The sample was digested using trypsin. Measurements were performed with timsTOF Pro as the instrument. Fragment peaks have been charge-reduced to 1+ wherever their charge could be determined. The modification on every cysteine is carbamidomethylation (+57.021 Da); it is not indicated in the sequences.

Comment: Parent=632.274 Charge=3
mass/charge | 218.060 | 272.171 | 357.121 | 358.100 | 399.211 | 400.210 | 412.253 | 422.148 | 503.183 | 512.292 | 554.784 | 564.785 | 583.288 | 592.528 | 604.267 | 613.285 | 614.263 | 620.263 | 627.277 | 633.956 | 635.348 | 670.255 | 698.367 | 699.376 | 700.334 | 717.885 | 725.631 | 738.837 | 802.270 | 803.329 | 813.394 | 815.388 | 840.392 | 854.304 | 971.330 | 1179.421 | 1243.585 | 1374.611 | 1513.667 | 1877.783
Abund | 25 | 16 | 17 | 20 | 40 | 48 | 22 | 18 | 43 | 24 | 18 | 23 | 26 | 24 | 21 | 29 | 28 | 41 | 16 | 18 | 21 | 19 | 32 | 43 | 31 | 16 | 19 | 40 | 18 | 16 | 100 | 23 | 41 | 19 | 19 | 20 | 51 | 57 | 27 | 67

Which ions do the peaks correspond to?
{"399.211": "y3", "512.292": "y4", "698.367": "y5", "813.394": "y6", "1243.585": "y10", "1374.611": "y11", "218.060": "b2", "854.304": "b8", "613.285": "y10-H2O++", "503.183": "b5-H2O", "1179.421": "b11-H2O"}

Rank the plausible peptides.
#1 CGTTTMSDDIDWLHSR 99%